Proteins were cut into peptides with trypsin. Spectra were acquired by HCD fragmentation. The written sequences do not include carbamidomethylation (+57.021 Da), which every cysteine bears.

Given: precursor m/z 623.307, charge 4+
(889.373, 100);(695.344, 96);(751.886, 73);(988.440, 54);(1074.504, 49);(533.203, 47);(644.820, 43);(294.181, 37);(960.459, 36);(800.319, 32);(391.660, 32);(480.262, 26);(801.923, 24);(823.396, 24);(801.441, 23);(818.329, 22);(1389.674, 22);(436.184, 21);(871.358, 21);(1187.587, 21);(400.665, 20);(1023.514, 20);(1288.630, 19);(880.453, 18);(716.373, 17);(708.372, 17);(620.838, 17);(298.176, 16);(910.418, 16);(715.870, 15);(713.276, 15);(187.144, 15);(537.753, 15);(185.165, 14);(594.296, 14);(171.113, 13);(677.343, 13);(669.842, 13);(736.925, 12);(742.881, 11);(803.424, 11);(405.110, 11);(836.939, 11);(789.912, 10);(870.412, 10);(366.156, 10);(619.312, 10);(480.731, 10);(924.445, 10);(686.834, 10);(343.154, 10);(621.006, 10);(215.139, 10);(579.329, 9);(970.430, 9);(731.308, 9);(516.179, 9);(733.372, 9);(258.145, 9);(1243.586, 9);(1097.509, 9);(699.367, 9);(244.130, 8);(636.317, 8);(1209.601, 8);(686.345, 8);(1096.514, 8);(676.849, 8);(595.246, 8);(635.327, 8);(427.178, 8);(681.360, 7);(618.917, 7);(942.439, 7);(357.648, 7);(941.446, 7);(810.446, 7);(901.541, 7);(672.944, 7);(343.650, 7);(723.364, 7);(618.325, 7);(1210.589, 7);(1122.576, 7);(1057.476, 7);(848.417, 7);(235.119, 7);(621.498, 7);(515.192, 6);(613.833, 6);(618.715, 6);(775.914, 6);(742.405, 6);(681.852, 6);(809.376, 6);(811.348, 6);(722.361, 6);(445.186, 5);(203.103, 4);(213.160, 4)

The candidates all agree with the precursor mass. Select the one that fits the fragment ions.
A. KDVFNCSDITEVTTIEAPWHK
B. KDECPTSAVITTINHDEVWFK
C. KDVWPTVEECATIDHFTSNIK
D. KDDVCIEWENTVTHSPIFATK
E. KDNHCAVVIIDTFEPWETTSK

The peptide is KDECPTSAVITTINHDEVWFK (B). Compare the matched b and y ions: 3 for A, 26 for B, 2 for C, 2 for D and 4 for E.

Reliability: secure, 99%
Ion assignments: 294.18 y2 +FK, 480.26 y3 +W, 579.33 y4 +V, 708.37 y5 +E, 823.40 y6 +D, 960.46 y7 +H, 480.73 y7 2+, 1074.50 y8 +N, 537.75 y8 2+, 1187.59 y9 +I, 594.30 y9 2+, 1288.63 y10 +T, 644.82 y10 2+, 1389.67 y11 +T, 695.34 y11 2+, 751.89 y12 2+ +I, 836.94 y14 2+ +AV, 880.45 y15 2+ +S, 244.13 b2 +KD, 533.20 b4 +EC, 731.31 b6 +PT, 366.16 b6 2+, 818.33 b7 +S, 889.37 b8 +A, 445.19 b8 2+, 988.44 b9 +V, 942.44 y7-H2O, 1057.48 y8-NH3, 686.35 y11-H2O 2+, 686.83 y11-NH3 2+, 742.88 y12-H2O 2+, 515.19 b4-H2O, 516.18 b4-NH3, 800.32 b7-H2O, 400.67 b7-H2O 2+, 871.36 b8-H2O, 436.18 b8-H2O 2+, 970.43 b9-H2O, 171.11 int AV, 185.17 int VI-CO, 187.14 int IT-CO, 203.10 int TT, 213.16 int VI, 215.14 int IT, 258.15 int SAV, 405.11 int DEC